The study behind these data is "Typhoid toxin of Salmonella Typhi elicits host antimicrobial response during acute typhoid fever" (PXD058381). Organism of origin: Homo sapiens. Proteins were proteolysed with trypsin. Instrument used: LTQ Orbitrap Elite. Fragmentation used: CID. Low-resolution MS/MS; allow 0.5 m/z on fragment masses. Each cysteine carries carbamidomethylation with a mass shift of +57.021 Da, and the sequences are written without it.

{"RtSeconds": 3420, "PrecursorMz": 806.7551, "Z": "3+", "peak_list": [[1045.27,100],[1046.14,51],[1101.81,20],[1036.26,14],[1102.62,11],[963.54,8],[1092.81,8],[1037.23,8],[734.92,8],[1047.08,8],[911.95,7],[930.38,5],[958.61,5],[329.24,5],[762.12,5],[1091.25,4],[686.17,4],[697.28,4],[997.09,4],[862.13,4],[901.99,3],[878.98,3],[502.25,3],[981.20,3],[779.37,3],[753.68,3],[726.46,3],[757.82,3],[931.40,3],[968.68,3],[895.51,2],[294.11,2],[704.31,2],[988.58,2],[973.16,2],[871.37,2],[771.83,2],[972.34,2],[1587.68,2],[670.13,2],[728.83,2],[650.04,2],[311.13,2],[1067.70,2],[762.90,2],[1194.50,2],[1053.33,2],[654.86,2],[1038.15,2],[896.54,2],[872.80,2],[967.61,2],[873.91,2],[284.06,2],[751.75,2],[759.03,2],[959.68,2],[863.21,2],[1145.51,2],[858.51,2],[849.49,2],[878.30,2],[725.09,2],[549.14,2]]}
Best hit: SKLPGIVAEGRDDLYVSDAFHK picked at isotope +1
Estimated probability: 85%
Elemental formula: C108H169N29O34 | Monoisotopic mass: 2416.2387 Da | Bonds covered: 8 of 21 | Protein's organism: Homo sapiens
Marked peaks: 311.13 = b3-H2O, 329.24 = b3, 502.25 = y4, 670.13 = b13++, 697.28 = y19+++, 704.31 = y6, 726.46 = b14++, 734.92 = y20+++, 762.12 = y13++, 862.13 = y15++, 895.51 = b9, 896.54 = b9 isotope, 958.61 = b18++, 1036.26 = y19-H2O++, 1045.27 = y19++, 1092.81 = y20-H2O++, 1101.81 = y20++